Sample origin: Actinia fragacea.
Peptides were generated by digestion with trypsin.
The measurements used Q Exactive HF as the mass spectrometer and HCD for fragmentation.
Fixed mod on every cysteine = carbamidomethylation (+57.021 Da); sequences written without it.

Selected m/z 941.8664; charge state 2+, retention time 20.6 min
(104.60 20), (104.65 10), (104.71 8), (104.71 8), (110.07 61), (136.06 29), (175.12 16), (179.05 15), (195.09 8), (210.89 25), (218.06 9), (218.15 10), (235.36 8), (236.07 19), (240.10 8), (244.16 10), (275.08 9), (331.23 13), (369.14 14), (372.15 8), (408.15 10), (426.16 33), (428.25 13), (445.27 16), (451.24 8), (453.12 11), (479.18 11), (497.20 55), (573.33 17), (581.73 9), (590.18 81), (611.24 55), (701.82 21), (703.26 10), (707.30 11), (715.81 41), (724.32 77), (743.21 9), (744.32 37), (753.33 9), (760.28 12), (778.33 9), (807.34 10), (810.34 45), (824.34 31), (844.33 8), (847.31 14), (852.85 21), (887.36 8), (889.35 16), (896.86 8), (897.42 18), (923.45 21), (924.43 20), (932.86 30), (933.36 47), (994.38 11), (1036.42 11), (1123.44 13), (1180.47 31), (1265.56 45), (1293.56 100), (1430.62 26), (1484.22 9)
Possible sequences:
1. RGEGQSCNFSGLHGCGC: 0.99
Modified residues: only the fixed ones
Calculated monoisotopic mass: 1881.7305 Da
Mass error: -6.5 ppm
Share of listed intensity explained: 52%
Bonds covered: 9 of 16
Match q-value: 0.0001
From protein: Uncharacterized protein LOC116296194 (LOC116296194, A0A6P8HUF2)
Protein positions: 55-71
Labelled peaks: imm(H) (110.07) | y1 (179.05) | int. HG (195.09) | y2-18 (218.06) | y2 (236.07) | int. CN (275.08) | int. GEGQ (372.15) | y4 (453.12) | b11-18^2+ (581.73) | y5 (590.18) | y6 (703.26) | b13-17^2+ (707.30) | b13^2+ (715.81) | b14^2+ (744.32) | y7 (760.28) | b15^2+ (824.34) | b16-17^2+ (844.33) | y8 (847.31) | b16^2+ (852.85) | b8 (889.35) | prec-18^2+ (932.86) | prec-17^2+ (933.36) | y9 (994.38) | b9 (1036.42) | b11 (1180.47) | a12 (1265.56) | b12 (1293.56) | b13 (1430.62)